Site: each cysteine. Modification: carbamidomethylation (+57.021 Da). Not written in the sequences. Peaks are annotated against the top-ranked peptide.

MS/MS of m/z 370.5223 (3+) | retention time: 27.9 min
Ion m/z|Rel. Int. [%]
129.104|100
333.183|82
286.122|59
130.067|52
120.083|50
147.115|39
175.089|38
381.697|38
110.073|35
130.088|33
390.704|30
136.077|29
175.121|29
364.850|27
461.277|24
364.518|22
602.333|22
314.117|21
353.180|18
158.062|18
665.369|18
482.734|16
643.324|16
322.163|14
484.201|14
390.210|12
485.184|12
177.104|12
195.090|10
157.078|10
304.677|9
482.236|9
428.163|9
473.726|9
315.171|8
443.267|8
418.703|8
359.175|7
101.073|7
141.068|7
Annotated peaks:
y1 147.115
y3 333.183
y4 461.277
y5++ 304.677
y6 665.369
y7++ 390.210
y1-H2O 129.104
y1-NH3 130.088
y3-H2O 315.171
y4-H2O 443.267
y7-NH3++ 381.697
y8-NH3++ 482.734
b2-NH3 314.117
b3-NH3 428.163
b4-H2O 484.201
b4-NH3 485.184
a1 101.073
prec-H2O+++ 364.518
prec-NH3+++ 364.850
imm(F) 120.083
Interpretation: QW[+15.9949]NGFKGEK, probability 75%
Measured neutral mass: 1108.545 Da

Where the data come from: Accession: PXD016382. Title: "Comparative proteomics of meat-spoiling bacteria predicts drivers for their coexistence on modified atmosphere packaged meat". Sample conditions: material: bacterial cells; medium: meat simulation medium; time: exponential growth phase. The peptides come from proteins digested with trypsin. The fragmentation method was HCD, and the measurements were made on Q Exactive HF-X.